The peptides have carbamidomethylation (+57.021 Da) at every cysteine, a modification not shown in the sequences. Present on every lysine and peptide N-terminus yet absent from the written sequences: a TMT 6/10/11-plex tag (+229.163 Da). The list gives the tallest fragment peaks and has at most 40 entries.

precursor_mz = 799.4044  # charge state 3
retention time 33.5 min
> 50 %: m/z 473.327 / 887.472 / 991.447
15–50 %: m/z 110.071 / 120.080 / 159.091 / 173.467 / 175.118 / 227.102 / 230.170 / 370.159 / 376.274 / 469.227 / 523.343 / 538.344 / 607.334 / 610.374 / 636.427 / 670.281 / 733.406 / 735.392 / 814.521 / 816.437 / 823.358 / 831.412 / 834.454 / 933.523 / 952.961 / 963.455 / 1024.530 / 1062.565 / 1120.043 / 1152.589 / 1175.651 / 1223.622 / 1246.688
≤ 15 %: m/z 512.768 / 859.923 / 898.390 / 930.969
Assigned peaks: 175.118 y1 +R, 735.392 y6, 607.334 b8++, 831.412 b12++, 859.923 b13++ +G, 952.961 b14++ +W, 120.080 immonium F, 159.091 immonium W, 230.170 intact tag
Top candidate: IELLERDDEFGDGWFLGR, probability 0.90
Elemental formula: C106[13C]4H163N26[15N]O33
Explained intensity: 20%
Organism: Chaetomium thermophilum
Residues whose order the peaks leave open: I1-D8, E9-D12, F15-G17

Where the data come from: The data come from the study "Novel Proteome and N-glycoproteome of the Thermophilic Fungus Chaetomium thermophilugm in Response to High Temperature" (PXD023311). Sample species: Thermochaetoides thermophila. Experimental condition: strain: CGMCC 3.17990; material: mycelium; medium: CCM medium; time: 3 days growth; temperature: 30, 50 and 55 °C mixed in one TMT set; fraction: 12. Digestion of the proteins employed trypsin. The spectra come from Q Exactive Plus, and fragmentation was by HCD.